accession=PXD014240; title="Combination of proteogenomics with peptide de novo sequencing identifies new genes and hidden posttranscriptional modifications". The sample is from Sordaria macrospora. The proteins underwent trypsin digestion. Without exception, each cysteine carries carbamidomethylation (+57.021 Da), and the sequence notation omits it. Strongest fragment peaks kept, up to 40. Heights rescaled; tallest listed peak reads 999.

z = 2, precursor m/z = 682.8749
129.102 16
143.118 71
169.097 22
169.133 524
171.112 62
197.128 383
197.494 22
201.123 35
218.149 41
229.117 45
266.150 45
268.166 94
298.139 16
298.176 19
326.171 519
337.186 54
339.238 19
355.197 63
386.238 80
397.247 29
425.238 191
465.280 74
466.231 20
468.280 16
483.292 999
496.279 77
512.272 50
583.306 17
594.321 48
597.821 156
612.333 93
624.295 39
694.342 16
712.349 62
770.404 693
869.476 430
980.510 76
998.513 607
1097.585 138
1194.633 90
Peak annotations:
218.149 → y2
386.238 → y4
483.292 → y5
612.333 → y6
770.404 → y8
869.476 → y9
998.513 → y10
1097.585 → y11
1194.633 → y12
597.821 → y12^2
171.112 → b2
268.166 → b3
496.279 → b5
129.102 → y1-H2O
201.123 → y2-NH3
594.321 → y6-H2O
980.510 → y10-H2O
143.118 → a2
468.280 → a5
169.097 → internal AP
169.133 → internal PV-CO
197.128 → internal PV
229.117 → internal VE
266.150 → internal PPA
298.139 → internal AEP
326.171 → internal PVE
337.186 → internal PPAA
425.238 → internal PVEV
512.272 → internal PVEVS
583.306 → internal PVEVSA
First choice: VAPVEVSAEPPAAK [confident]
Modified residues: none
Molecular formula: C61H101N15O20
Taxon: Sordaria macrospora
Observed mass: 1363.735 Da
Cleavage: one end was not made by the enzyme
Order not fixed by the main ion series: V1-A2, S7-A8, P11-A12, A13-K14